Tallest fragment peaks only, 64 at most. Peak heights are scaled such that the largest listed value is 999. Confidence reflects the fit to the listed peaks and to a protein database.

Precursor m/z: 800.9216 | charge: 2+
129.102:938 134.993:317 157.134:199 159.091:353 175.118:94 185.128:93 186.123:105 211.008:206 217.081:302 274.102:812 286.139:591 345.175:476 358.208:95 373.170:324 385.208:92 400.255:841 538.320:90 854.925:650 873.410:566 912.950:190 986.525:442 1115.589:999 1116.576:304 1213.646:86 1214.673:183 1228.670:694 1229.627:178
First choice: SEGVIESDISIINPK
Assignment confidence: high
Close rivals: -
Modified residues: none
Formula: C69H117N17O26
Theoretical neutral mass: 1599.8356 Da
Matched intensity: 51%
Source protein: Uncharacterized HTH-type transcriptional regulator y4tD (PP_4424, Q88EN0)
Residues: 45-59
Protein's organism: Pseudomonas putida
Assigned peaks: 1115.589 [y10]; 129.102 [y1-H2O]; 274.102 [b3]; 1228.670 [y11]; 286.139 [internal-EGV]; 345.175 [a4]; 373.170 [b4]; 217.081 [b2]; 358.208 [y3]

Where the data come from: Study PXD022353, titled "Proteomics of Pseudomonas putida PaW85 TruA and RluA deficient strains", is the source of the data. Species of origin: Pseudomonas putida KT2440. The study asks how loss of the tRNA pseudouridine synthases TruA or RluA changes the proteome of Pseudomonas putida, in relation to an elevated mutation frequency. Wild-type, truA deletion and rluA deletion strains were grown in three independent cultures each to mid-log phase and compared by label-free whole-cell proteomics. Sample conditions: strain: PaW85 (KT2440 isogenic); material: whole cells; genotype: rluA deletion; medium: M9 glucose + casamino acids; time: mid-log phase. Proteolytic enzyme: trypsin. Instrument of acquisition: LTQ Orbitrap XL.